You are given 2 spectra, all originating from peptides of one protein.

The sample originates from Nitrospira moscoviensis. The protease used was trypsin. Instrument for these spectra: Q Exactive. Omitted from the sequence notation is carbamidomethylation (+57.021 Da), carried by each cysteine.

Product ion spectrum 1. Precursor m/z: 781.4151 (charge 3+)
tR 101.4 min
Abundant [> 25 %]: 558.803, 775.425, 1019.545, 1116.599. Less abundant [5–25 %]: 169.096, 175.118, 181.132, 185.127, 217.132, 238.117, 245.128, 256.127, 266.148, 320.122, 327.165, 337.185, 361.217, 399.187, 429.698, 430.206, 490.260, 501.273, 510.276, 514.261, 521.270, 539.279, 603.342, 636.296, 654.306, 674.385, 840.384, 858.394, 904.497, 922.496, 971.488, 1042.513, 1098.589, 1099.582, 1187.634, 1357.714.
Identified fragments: 169.096 internal PA | 175.118 y1 | 185.127 b2 | 217.132 internal PF-CO | 238.117 internal PAS-H2O | 245.128 internal PF | 256.127 internal PAS | 266.148 internal APP | 320.122 internal DFG | 361.217 y3 | 399.187 internal PSVD | 490.260 y4 | 501.273 y9-H2O++ | 510.276 y9++ | 514.261 internal PPFTA | 539.279 internal PASPSV | 558.803 y10++ | 603.342 y5 | 674.385 y6 | 775.425 y7 | 922.496 y8 | 1019.545 y9 | 1042.513 b11 | 1098.589 y10-H2O | 1116.599 y10 | 1187.634 y11
Candidates:
#1 ALPASPSVDFGIAPPFTALESVR, 99%

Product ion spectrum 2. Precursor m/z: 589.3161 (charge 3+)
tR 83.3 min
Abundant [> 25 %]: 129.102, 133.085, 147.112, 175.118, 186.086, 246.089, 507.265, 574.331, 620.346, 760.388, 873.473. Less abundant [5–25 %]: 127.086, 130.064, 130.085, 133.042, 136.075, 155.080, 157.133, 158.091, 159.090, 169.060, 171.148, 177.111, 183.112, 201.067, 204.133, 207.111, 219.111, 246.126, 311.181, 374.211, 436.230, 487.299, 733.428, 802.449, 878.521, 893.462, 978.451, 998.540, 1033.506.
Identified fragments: 133.042 immonium C(cam) | 158.091 y1-NH3 | 175.118 y1 | 374.211 y3 | 436.230 b4 | 487.299 y4 | 507.265 b5 | 574.331 y5 | 620.346 b6 | 733.428 b7 | 760.388 y7 | 873.473 y8 | 893.462 b8 | 1033.506 y9
Candidates:
#1 HGLQAILCIGESLAQR, 99%

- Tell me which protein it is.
  Triosephosphate isomerase (tpiA, A0A0K2G987).

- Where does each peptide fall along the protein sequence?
  ALPASPSVDFGIAPPFTALESVR (29-51), HGLQAILCIGESLAQR (120-135).

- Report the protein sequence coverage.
  39/258 residues (15%).